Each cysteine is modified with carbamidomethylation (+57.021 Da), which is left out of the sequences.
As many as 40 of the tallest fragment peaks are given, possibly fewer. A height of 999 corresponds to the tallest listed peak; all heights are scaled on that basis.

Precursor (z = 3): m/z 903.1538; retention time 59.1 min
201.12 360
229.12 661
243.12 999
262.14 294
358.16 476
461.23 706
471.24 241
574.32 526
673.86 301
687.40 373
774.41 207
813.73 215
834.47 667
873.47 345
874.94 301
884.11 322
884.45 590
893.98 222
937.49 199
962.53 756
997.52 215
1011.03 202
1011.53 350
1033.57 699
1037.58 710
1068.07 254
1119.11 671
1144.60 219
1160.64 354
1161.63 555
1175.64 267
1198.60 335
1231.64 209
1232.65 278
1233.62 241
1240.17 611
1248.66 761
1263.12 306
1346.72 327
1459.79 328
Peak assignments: 262.14 = y2 | 461.23 = y4 | 574.32 = y5 | 687.40 = y6 | 834.47 = y7 | 962.53 = y8 | 1033.57 = y9 | 1161.63 = y10 | 1248.66 = y11 | 774.41 = y13++ | 1037.58 = y18++ | 1119.11 = y19++ | 1175.64 = y20++ | 1240.17 = y21++ | 229.12 = b2 | 358.16 = b3 | 471.24 = b4 | 1160.64 = b10 | 1346.72 = b11 | 673.86 = b11++ | 1459.79 = b12 | 873.47 = b15++ | 937.49 = b16++ | 1011.03 = b17++ | 1144.60 = y10-NH3 | 1231.64 = y11-NH3 | 201.12 = a2 | 1011.53 = b17++ 13C | 1232.65 = y11-NH3 13C
Proposed peptides: {"VEELYGLRLSWLSQAQFLLAQDK": "confident, 99%"}
Modifications: none | Formula: C125H195N31O36 | Theoretical neutral mass: 2706.4381 Da | Intensity explained: 76% | Order taken from the database: V1-E2, G6-S10, A20-Q21, D22-K23

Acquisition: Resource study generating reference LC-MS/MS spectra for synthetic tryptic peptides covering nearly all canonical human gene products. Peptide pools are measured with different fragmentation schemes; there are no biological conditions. Sample details: run type: standard. The fragmentation method was HCD. The peptides are synthetic standards.